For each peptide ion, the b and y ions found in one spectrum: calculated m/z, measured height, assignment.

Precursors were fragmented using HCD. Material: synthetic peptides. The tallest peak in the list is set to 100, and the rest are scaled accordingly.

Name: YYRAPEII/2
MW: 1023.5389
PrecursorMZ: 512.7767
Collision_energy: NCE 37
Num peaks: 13
132.102 25 y1
245.186 6 y2
277.640 1 b4(2+)
326.166 3 b5(2+)
327.134 2 b2
390.687 2 b6(2+)
483.235 14 b3
554.272 12 b4
651.325 2 b5
698.420 4 y6
780.367 100 b6
861.483 2 y7
893.452 6 b7

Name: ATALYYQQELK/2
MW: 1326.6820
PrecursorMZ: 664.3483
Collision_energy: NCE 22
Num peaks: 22
147.113 11 y1
173.092 13 b2
244.129 25 b3
260.197 8 y2
357.213 36 b4
389.239 6 y3
486.245 9 y7(2+)
517.298 11 y4
520.277 21 b5
542.787 12 y8(2+)
578.306 22 y9(2+)
628.830 6 y10(2+)
645.357 21 y5
683.340 5 b6
808.420 75 y6
811.398 3 b7
939.457 3 b8
971.483 100 y7
1068.500 4 b9
1084.567 26 y8
1155.604 19 y9
1181.584 4 b10

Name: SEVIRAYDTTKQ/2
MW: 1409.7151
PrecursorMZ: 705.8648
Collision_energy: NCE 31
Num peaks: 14
147.076 28 y1
217.082 21 b2
275.171 46 y2
316.150 11 b3
376.219 7 y3
477.267 15 y4
592.294 8 y5
597.828 15 y10(2+)
656.373 8 b6
819.436 10 b7
934.463 63 b8
1035.510 38 b9
1136.558 100 b10
1264.653 35 b11

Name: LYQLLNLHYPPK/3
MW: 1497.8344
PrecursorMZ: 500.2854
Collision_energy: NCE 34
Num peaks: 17
147.113 6 y1
244.166 29 y2
277.155 11 b2
321.174 3 y5(2+)
341.218 100 y3
377.716 2 y6(2+)
405.213 7 b3
434.737 6 y7(2+)
491.279 8 y8(2+)
504.282 18 y4
547.821 7 y9(2+)
641.341 21 y5
693.382 2 y11(2+)
754.425 16 y6
868.468 15 y7
981.552 14 y8
1094.636 7 y9